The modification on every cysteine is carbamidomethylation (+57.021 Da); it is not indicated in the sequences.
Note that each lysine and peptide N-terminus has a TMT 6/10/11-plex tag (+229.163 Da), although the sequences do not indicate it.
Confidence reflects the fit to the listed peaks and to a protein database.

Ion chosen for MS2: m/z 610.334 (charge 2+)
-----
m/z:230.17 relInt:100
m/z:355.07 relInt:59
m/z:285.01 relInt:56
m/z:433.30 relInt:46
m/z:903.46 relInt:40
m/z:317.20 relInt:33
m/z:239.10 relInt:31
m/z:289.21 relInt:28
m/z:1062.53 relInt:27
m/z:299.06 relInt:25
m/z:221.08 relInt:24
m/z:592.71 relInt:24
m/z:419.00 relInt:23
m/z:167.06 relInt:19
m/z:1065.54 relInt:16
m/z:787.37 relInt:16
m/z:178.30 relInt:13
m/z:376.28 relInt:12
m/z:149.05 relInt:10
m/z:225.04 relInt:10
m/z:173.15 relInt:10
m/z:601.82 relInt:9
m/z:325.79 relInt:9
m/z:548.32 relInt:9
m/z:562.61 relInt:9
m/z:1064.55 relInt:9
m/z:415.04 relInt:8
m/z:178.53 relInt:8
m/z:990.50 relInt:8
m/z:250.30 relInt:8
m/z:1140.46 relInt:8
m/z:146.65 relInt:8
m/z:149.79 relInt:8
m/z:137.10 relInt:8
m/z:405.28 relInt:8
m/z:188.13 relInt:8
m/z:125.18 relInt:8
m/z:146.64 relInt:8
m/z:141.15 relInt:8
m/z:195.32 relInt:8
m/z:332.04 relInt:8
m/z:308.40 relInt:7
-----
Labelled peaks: whole tag = 230.17; a1 = 289.21; b1 = 317.20; y1 = 376.28; y2 = 433.30; y3 = 548.32; prec-NH3²⁺ = 601.82; b5 = 787.37; y6 = 903.46
Candidate sequences:
#1 SPEEDGK (prob. 0.95)
Monoisotopic mass: 1218.6498 Da
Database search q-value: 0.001
Source protein: Phosphatidylinositide phosphatase SAC2 (Inpp5f, Q8CDA1)
Location: 714-720
Species: Mus musculus

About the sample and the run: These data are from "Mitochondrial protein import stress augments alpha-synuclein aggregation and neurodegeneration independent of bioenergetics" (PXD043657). The sample under study is from Mus musculus. Sample conditions: material: spinal cord, Triton X-100 insoluble fraction; extract: 0.5% Triton X-100 insoluble fraction. Digestion was done with trypsin. Acquisition instrument: Orbitrap Fusion Lumos.